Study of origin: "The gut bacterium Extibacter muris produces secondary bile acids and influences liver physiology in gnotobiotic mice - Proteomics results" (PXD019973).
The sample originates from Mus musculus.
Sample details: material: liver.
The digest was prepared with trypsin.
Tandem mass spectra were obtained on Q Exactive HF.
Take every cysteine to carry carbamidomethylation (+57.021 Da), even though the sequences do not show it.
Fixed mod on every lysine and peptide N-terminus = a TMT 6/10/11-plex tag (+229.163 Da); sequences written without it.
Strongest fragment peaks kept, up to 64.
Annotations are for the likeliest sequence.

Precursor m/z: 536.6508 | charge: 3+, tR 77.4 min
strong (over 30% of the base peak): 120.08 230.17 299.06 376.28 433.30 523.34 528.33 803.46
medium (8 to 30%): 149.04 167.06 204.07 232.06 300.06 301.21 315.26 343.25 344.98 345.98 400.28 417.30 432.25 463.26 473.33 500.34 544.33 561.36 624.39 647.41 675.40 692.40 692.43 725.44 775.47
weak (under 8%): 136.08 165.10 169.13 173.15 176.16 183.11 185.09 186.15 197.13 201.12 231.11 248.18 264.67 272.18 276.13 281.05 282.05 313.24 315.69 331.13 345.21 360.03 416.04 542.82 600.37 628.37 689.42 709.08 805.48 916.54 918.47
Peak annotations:
376.28 y1 +K
433.30 y2 +G
561.36 y3 +Q
692.40 y4 +M
805.48 y5 +L
343.25 b1 +I
400.28 b2 +G
528.33 b3 +Q
675.40 b4 +F
803.46 b5 +Q
916.54 b6 +L
544.33 y3-NH3
315.26 a1
500.34 a3
647.41 a4
775.47 a5
276.13 int QF
120.08 imm F
230.17 intact tag
Possible sequences:
1. IGQFQLMQGK	very high
Modifications: only the fixed ones
Formula: C67[13C]8H124N16[15N]2O18S
Monoisotopic mass: 1606.9271 Da
Precursor error: +2.2 ppm
Share of listed intensity explained: 60%
Source protein: Isovaleryl-CoA dehydrogenase, mitochondrial (Ivd, Q9JHI5)
Residues: 317-326
Measured neutral mass: 1606.931 Da
Order not shown by the fragments: none